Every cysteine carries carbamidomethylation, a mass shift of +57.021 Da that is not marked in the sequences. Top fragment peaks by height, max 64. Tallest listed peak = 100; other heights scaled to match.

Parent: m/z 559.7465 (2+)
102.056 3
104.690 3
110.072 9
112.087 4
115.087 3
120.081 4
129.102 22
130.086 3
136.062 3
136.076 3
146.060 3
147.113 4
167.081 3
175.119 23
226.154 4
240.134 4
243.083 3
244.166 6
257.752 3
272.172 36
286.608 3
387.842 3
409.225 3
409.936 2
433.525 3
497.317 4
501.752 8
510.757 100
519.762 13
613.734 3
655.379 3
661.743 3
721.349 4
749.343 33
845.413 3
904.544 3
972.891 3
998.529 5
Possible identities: no peptide assigned
Neutral mass: 1117.478 Da

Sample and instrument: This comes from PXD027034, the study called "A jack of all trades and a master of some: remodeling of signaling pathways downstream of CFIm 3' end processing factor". Taxonomy: Homo sapiens. Recorded for this sample: material: cultured cells (cell line). Which instrument? Q Exactive HF.